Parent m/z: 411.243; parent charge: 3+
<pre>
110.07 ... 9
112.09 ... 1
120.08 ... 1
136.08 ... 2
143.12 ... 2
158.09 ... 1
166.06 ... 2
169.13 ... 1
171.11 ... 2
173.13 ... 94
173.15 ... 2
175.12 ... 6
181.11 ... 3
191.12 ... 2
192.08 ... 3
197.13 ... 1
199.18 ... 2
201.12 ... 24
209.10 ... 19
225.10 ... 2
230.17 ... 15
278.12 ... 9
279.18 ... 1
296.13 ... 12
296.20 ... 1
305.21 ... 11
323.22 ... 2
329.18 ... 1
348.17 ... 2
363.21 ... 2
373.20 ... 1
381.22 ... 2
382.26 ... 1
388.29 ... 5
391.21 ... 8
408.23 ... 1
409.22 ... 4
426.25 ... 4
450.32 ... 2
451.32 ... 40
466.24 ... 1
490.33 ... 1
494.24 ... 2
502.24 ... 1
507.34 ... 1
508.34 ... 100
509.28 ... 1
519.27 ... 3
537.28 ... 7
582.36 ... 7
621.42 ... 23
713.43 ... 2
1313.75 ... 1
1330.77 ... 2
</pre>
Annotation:
451.32,y1 +K(tmtpro)
582.36,y2 +M
209.10,b2 +AH
296.13,b3 +S
409.22,b4 +I
537.28,b5 +Q
391.21,b7²⁺ +IM
278.12,b3-H2O
519.27,b5-H2O
181.11,a2
381.22,a4
509.28,a5
329.18,internal SIQ
466.24,internal HSIQ
110.07,imm(H)
305.21,cleaved tag
Suggested sequence: AHSIQIMK(tmtpro)
Match probability: 0.99
Chemical formula: C48[13C]7H95N13[15N]2O14S; Cleavages seen: 6 of 7; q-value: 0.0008; From protein: Large ribosomal subunit protein eL20 (Rpl18a, P62717); Neutral mass: 1230.707 Da; Order taken from the database: A1-H2

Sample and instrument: Organism: Mus musculus. The proteins underwent trypsin digestion. Acquisition was done on Orbitrap Fusion Lumos.